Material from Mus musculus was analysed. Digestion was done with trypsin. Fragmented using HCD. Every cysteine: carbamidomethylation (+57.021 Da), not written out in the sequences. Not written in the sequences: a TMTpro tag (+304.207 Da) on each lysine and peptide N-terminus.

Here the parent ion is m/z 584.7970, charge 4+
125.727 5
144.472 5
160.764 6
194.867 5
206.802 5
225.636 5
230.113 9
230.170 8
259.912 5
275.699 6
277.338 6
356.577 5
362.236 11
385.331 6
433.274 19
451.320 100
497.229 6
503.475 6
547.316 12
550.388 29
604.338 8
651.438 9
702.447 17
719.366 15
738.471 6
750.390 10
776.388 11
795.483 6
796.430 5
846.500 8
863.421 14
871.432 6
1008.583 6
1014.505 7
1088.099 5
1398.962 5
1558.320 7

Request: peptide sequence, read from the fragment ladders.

For the precursor at m/z 584.7970 in charge state 4+, the neutral mass is 2335.159 Da.

In the y series, reading runs from the C-terminus and begins at water plus a proton (19.018):
y1 451.320: +432.302 = K(+304.21)
y2 550.388: +99.068 = V
y3 651.438: +101.050 = T
y4 738.471: +87.033 = S
y5 795.483: +57.012 = G
Remainder from the last y ion to MH+: 1540.68 = a gap of unknown composition

b ladder as read from the N-terminus, with a proton (1.007) as the base:
b1 362.236: +361.229 = G with the terminal +304.21
b2 433.274: +71.038 = A
b3 547.316: +114.042 = N
b4 604.338: +57.022 = G
b5 719.366: +115.028 = D
b6 776.388: +57.022 = G
b7 863.421: +87.033 = S

From b 863.421, y 795.483 and the neutral mass: 678.27 = a gap of unknown composition

That gives GANGDGS<678.27>GSTVK; these steps do not settle the rest.

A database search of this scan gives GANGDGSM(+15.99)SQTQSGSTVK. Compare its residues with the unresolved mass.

M(+15.99)SQTQS weighs 678.264, for the gap of 678.27.
Whole peptide: calculated 2335.157 Da, measured 2335.159.

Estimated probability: 0.99
Fragment matches: 451.320 [y1 +K], 550.388 [y2 +V], 275.699 [y2²⁺], 651.438 [y3 +T], 738.471 [y4 +S], 795.483 [y5 +G], 362.236 [b1 +G], 433.274 [b2 +A], 547.316 [b3 +N], 604.338 [b4 +G], 719.366 [b5 +D], 776.388 [b6 +G], 863.421 [b7 +S], 230.113 [internal QT]